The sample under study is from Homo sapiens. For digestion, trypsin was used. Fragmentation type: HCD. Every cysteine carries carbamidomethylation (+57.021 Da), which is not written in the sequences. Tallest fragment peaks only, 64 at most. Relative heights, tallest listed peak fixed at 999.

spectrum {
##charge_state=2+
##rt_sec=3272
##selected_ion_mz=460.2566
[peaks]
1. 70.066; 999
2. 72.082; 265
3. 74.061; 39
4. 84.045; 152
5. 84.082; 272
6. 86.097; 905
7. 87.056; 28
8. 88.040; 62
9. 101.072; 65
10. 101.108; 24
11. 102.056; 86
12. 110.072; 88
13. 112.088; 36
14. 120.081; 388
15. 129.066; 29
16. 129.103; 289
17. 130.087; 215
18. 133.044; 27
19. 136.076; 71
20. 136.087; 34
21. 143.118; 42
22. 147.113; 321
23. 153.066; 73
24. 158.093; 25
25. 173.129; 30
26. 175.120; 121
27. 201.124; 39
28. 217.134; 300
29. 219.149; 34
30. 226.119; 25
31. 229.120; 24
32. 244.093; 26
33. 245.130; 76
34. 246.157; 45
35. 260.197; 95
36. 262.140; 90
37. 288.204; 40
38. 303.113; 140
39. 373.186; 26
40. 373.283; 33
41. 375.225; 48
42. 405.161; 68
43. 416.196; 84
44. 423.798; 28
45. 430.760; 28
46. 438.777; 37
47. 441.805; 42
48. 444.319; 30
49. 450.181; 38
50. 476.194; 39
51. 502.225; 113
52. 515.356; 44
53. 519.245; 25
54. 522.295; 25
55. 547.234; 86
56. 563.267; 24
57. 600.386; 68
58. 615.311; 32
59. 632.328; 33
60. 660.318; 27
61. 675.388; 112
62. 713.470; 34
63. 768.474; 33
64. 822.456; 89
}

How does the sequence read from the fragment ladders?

The uncharged mass of the precursor at m/z 460.2566 (2+) is 918.499 Da.

The y series goes from the C-terminus, and its starting value is water plus a proton (19.018):
y1 147.113: +128.095 = K
y2 260.197: +113.084 = L/I
y3 373.283: +113.086 = L/I
y4 444.319: +71.036 = A
y5 515.356: +71.037 = A
y6 675.388: +160.032 = C(+57.02)
y7 822.456: +147.068 = F
From the last y ion to the intact peptide (MH+): 97.05 = P

In the b series, reading runs from the N-terminus and begins at a proton (1.007):
b2 245.130: +244.123 = tentatively F + P, or L/I + M, order unknown
b3 405.161: +160.031 = C(+57.02)
b4 476.194: +71.033 = A
b5 547.234: +71.040 = A
b6 660.318: +113.084 = L/I
Remaining mass between the last b ion and MH+ - H2O: 241.18 = tentatively K + L/I, order unknown

The peptide assignment is PFCAALLK, for which the calculated mass is 918.500 Da. The steps do not tell L from I, so the letters chosen there are not shown by the ladders.

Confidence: 0.99
Peak identities:
70.066  immonium P
84.082  immonium K-NH3
86.097  immonium L/I
101.108  immonium K
120.081  immonium F
129.103  y1-H2O
130.087  y1-NH3
133.044  immonium C(cam)
147.113  y1
217.134  a2
245.130  b2
260.197  y2
303.113  internal CAA
373.283  y3
405.161  b3
416.196  internal CAAL
444.319  y4
450.181  internal FCAA
476.194  b4
515.356  y5
547.234  b5
632.328  a6
660.318  b6
675.388  y6
822.456  y7